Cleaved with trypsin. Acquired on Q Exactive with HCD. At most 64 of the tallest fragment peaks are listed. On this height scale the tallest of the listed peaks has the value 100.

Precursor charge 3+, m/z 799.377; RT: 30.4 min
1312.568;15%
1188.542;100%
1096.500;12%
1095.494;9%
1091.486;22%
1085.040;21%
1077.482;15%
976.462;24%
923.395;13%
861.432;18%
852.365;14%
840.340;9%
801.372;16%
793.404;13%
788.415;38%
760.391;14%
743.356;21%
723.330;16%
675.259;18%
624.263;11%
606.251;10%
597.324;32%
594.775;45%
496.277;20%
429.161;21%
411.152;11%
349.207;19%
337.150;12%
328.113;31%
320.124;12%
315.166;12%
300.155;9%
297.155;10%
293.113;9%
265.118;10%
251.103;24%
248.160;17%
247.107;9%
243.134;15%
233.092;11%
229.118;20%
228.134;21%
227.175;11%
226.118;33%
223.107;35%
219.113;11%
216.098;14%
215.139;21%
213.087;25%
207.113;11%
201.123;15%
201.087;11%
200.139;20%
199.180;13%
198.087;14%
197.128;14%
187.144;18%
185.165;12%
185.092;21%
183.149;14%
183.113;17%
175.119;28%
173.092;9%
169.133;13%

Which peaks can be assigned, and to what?
y(10) = 1188.542; y(10)^2 = 594.775; a(2) = 223.107; y(5) = 597.324; PDD internal = 328.113; PD internal = 213.087; y(8) = 976.462; b(2) = 251.103; y(9) = 1091.486; PDDT internal = 429.161; y(6)-17 = 743.356; PD-28 internal = 185.092; TL internal = 215.139; QV internal = 228.134; QV-28 internal = 200.139; y(4) = 496.277; VE internal = 229.118; y(3) = 349.207; TL-28 internal = 187.144; y(7) = 861.432; y(2) = 248.160; b(7) = 723.330; b(11)-18 = 1077.482; VE-28 internal = 201.123; y(6) = 760.391; SQ-18 internal = 198.087; SQ internal = 216.098; TL-18 internal = 197.128; b(8) = 852.365; b(11) iso1 = 1096.500; SQV internal = 315.166; b(3)-18 = 320.124; b(2)-18 = 233.092; EA internal = 201.087; b(6) = 624.263; TY internal = 265.118; b(6)-18 = 606.251; SQV-18 internal = 297.155; AT internal = 173.092; VEA internal = 300.155; b(11) = 1095.494; TY-18 internal = 247.107

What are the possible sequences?
YSSASQVEAATLPDDTYTFTTK
Conf.: confident, 99%
Also possible: none close